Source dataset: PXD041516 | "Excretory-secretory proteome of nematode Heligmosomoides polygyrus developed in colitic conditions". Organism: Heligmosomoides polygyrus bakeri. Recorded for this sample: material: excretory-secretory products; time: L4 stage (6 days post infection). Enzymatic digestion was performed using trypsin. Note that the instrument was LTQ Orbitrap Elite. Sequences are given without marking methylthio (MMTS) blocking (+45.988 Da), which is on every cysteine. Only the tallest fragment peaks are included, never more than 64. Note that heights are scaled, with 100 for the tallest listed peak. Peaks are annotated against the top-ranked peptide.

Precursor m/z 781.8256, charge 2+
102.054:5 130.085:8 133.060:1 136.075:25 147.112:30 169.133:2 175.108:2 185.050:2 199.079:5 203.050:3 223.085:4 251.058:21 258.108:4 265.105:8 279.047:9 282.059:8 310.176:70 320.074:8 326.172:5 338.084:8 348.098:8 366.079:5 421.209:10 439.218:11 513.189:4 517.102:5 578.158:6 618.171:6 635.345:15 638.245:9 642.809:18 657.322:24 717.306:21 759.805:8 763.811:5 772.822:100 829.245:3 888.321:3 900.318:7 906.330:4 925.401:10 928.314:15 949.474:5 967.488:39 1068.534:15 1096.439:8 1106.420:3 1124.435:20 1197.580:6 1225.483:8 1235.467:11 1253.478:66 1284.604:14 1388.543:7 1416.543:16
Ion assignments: {"y1+ +K": 147.112, "y2+ +Y": 310.176, "y3+ +E": 439.218, "y5+ +PV": 635.345, "y10+": 1197.580, "y11+ +S": 1284.604, "y11++": 642.809, "y12++ +C": 717.306, "b2+ +EC": 279.047, "b3+ +S": 366.079, "b4+ +E(na)": 517.102, "b7+ +TPN": 829.245, "b8+ +V": 928.314, "b10+ +PV": 1124.435, "b11+ +E": 1253.478, "b12+ +Y": 1416.543, "y1-NH3+": 130.085, "y3-H2O+": 421.209, "b10-H2O+": 1106.420, "b11-H2O+": 1235.467, "a1+": 102.054, "a3+": 338.084, "a8+": 900.318, "a10+": 1096.439, "a11+": 1225.483, "a12+": 1388.543, "precursor-H2O++": 772.822, "internal PVE": 326.172, "immonium Y": 136.075}
Match: ECSETPNVPVEYK with a sodium ion in place of a proton (+21.982 Da) (unlocalised)
Confidence: very likely, 90%
Protein's organism: Heligmosomoides polygyrus